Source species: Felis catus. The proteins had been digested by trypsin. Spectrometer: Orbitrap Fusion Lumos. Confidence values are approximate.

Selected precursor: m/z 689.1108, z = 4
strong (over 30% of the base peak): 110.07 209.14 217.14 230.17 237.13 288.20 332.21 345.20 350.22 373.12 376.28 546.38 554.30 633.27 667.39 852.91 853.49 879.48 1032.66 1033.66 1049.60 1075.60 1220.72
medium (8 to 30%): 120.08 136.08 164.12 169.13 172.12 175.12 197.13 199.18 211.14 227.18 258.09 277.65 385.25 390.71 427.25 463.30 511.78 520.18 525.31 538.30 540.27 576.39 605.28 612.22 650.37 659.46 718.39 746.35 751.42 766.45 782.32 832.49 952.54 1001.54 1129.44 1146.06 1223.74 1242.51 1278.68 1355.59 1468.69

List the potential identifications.
HVIILMTDGLHNMGGDPVSVIHEIR, confident

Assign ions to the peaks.
imm. H = 110.07; internal-PV-CO = 169.13; y1 = 175.12; internal-PV = 197.13; internal-II-CO = 199.18; a2 = 209.14; internal-II = 227.18; b2 = 237.13; y4++ = 277.65; y2 = 288.20; b3-H2O = 332.21; b3 = 350.22; y7++ = 427.25; b4 = 463.30; y9++ = 525.31; b10-H2O++ = 538.30; y4 = 554.30; b5 = 576.39; y5 = 667.39; y6 = 766.45; b16++ = 852.91; y7 = 853.49; y9 = 1049.60; b10-H2O = 1075.60; y21++ = 1146.06; y12 = 1278.68

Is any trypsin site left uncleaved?
None were missed.

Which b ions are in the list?
b2, b3, b4, b5 and b16.

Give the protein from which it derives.
Complement factor B (CFB, A0ABI7YSR0), residues 382 to 406.